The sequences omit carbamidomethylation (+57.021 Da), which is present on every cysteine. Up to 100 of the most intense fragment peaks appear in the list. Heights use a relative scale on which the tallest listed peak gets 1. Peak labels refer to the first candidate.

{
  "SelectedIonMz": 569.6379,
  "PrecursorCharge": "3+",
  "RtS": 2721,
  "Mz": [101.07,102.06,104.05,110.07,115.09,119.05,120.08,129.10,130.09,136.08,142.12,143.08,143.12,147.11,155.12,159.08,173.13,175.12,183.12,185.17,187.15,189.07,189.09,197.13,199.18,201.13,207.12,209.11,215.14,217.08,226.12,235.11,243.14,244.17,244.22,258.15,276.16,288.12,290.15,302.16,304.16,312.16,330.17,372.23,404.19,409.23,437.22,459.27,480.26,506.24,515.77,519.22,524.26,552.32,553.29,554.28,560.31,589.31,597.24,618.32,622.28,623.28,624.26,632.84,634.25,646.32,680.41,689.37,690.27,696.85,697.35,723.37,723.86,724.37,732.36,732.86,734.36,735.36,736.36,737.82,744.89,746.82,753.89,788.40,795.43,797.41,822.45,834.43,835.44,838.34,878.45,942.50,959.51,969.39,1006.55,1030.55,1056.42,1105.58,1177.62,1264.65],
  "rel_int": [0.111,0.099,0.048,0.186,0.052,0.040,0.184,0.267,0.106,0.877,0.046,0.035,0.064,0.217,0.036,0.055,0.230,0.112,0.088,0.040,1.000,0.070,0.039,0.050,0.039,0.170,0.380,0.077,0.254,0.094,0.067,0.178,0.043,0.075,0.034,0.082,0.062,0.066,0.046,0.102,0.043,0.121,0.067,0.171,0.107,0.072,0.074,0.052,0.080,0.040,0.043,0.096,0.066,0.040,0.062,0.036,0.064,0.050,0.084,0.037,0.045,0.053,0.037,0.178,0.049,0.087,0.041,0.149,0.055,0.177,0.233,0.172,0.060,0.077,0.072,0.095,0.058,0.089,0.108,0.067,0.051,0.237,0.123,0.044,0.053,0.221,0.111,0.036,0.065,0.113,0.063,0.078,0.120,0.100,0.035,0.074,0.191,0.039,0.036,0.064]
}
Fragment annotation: 147.11 -> y1; 372.23 -> y3; 459.27 -> y4; 560.31 -> y5; 723.37 -> y6; 822.45 -> y7; 959.51 -> y8; 480.26 -> y8++; 1030.55 -> y9; 515.77 -> y9++; 1177.62 -> y10; 589.31 -> y10++; 1264.65 -> y11; 689.37 -> y12++; 753.89 -> y13++; 797.41 -> y14++; 201.13 -> b2; 330.17 -> b3; 129.10 -> y1-H2O; 130.09 -> y1-NH3; 258.15 -> y2-NH3; 744.89 -> y13-H2O++; 788.40 -> y14-H2O++; 183.12 -> b2-H2O; 312.16 -> b3-H2O; 173.13 -> a2; 101.07 -> immonium Q; 102.06 -> immonium E; 110.07 -> immonium H; 120.08 -> immonium F; 136.08 -> immonium Y
Shortlist:
1. LSEISFAHVYTSPQK [confident]
Backbone bonds with an ion: 13 of 14
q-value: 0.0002
Protein match: Histidine phosphatase family protein (RAK27_15150, A0AAW9JXI5)
Protein's organism: Carnobacterium maltaromaticum

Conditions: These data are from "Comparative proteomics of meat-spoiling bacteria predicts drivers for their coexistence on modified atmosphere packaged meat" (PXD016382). Recorded for this sample: material: bacterial cells; medium: meat simulation medium; time: exponential growth phase. Digest: trypsin. Spectra were acquired by HCD fragmentation; the instrument was Q Exactive HF-X.